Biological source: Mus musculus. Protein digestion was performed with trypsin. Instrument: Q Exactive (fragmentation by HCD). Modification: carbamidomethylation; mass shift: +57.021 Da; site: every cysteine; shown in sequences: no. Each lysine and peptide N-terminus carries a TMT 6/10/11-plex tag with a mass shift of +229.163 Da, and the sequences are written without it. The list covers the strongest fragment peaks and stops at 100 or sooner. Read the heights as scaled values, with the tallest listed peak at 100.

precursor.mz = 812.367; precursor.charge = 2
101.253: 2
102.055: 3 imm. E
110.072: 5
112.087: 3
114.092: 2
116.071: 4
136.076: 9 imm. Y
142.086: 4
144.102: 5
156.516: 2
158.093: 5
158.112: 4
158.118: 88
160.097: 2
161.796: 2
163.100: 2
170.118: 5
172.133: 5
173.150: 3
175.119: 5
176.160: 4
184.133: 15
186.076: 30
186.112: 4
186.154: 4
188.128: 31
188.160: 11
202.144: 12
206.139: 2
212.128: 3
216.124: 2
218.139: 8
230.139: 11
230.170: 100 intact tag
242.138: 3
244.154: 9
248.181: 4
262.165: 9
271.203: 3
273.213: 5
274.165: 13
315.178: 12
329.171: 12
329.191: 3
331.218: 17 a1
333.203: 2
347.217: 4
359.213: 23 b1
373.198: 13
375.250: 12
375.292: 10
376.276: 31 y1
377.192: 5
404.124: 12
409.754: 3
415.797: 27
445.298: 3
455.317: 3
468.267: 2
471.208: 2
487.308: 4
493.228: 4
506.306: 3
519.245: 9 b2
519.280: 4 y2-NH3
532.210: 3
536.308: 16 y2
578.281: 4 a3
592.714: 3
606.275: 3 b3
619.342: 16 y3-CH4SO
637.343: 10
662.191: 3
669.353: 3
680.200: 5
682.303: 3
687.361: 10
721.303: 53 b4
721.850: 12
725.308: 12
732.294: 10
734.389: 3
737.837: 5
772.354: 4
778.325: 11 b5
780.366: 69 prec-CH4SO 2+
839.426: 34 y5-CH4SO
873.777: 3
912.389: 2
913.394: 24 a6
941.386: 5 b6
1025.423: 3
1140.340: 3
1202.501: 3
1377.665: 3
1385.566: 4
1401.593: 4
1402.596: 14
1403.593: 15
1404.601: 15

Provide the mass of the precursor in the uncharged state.
Computed: 1622.719 Da. Method: (m/z − 1.00728) × 2.

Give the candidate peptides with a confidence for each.
ECSDGYM(ox)CK
Probability correct: 99%
Other candidates: none in contention